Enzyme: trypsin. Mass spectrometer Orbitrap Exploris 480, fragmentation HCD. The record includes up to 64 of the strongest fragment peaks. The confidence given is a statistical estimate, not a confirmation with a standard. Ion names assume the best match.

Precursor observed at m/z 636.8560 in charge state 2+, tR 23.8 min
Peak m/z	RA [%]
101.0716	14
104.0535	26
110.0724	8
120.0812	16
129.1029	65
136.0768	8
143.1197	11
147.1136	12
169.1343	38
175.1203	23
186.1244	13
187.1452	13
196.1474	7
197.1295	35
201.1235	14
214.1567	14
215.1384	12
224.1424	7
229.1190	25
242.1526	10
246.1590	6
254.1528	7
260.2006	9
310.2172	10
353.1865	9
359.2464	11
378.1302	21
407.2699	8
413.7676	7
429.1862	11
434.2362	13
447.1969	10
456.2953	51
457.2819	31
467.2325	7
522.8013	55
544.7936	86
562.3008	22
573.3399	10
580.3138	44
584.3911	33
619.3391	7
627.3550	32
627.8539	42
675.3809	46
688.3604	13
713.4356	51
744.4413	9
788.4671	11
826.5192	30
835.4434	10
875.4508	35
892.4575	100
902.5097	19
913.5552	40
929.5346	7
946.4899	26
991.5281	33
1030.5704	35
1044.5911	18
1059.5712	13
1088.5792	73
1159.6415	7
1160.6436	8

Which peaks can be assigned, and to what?
175.1203 (y1 +R); 246.1590 (y2 +A); 359.2464 (y3 +L); 456.2953 (y4 +P); 584.3911 (y5 +K); 713.4356 (y6 +E); 826.5192 (y7 +L); 413.7676 (y7²⁺); 913.5552 (y8 +S); 457.2819 (y8²⁺); 1044.5911 (y9 +M); 522.8013 (y9²⁺); 580.3138 (y10²⁺ +D); 229.1190 (b2 +LD); 447.1969 (b4 +MS); 429.1862 (b4-H2O); 201.1235 (a2); 627.8539 (precursor-H2O²⁺); 104.0535 (imm M)

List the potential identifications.
LDMSLEKPLAR
Confidence: very high, 99%
Another precursor seems to contribute: GKPVGFDVDIAR (2+, m/z 637.35): 186.1244 (b2); 573.3399 (y5); 892.4575 (y8); 991.5281 (y9); 1088.5792 (y10)